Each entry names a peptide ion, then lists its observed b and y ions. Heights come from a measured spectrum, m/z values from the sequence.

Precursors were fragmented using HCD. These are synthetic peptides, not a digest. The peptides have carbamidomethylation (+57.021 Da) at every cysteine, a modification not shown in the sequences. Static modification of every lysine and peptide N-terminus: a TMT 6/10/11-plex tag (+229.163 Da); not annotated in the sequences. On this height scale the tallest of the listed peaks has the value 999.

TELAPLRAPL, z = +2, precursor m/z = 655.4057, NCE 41
1081.657 / 120 "b8"
979.594 / 120 "y9"
854.518 / 160 "b6"
850.551 / 180 "y8"
737.467 / 200 "y7"
666.430 / 130 "y6"
644.382 / 999 "b4"
573.345 / 490 "b3"
505.813 / 509 "b7 2+"
460.260 / 460 "b2"
331.218 / 180 "b1"
229.155 / 380 "y2"

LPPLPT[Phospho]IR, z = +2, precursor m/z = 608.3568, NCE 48
650.444 / 130 "b4"
537.360 / 40 "b3"
440.307 / 150 "b2"
343.254 / 999 "b1"
288.203 / 280 "y2"
175.119 / 589 "y1"

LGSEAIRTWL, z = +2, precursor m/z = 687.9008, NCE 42
1032.547 / 330 "y9"
975.526 / 30 "y8"
888.494 / 50 "y7"
800.472 / 240 "b6"
759.451 / 220 "y6"
687.387 / 999 "b5"
622.353 / 70 "b9 2+"
616.350 / 659 "b4"
575.330 / 90 "y4"
529.314 / 70 "b8 2+"
487.308 / 140 "b3"
478.790 / 260 "b7 2+"
400.276 / 140 "b2"
343.254 / 260 "b1"
318.181 / 80 "y2"
132.102 / 50 "y1"

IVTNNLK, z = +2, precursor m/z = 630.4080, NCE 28
917.562 / 579 "y6"
884.540 / 130 "b6"
818.493 / 480 "y5"
771.456 / 100 "b5"
717.446 / 170 "y4"
657.413 / 90 "b4"
603.403 / 140 "y3"
543.370 / 190 "b3"
489.360 / 110 "y2"
442.323 / 609 "b2"
376.276 / 380 "y1"
343.254 / 999 "b1"

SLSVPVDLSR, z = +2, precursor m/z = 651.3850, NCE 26
1127.651 / 130 "b9"
1040.619 / 70 "b8"
985.568 / 130 "y9"
927.535 / 949 "b7"
872.484 / 180 "y8"
812.508 / 80 "b6"
785.452 / 80 "y7"
686.383 / 320 "y6"
616.387 / 549 "b4"
517.318 / 130 "b3"
430.286 / 150 "b2"
375.235 / 999 "y3"
317.202 / 140 "b1"
262.151 / 20 "y2"
175.119 / 180 "y1"